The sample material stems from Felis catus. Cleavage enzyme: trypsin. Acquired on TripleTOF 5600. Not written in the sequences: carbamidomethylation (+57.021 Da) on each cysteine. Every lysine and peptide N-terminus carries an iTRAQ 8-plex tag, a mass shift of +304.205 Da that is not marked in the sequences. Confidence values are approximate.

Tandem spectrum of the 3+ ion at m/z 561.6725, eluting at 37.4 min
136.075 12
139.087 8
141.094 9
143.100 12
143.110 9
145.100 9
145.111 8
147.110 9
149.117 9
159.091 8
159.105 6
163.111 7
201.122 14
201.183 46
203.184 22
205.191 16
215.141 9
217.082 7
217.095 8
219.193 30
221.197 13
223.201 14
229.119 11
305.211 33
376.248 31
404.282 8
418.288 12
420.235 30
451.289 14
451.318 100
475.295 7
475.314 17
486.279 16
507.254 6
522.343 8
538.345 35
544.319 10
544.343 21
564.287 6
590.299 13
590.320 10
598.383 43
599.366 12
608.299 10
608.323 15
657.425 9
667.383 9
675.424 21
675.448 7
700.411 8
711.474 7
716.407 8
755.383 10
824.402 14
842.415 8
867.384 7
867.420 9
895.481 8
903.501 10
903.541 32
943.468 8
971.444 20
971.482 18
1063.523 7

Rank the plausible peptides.
AVSLIDLESK
ID confidence: secure

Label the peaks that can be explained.
y(1) at 451.318; y(2) at 538.345; y(3) at 667.383; y(5) at 895.481; b(1) at 376.248; b(2) at 475.314; b(4) at 675.424; b(6) at 903.541; b(3)-H2O at 544.343; b(4)-H2O at 657.425; cleaved tag at 305.211

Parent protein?
SH3 domain-containing protein (EPS8, A0ABI7Z1D7), residues 214 to 223.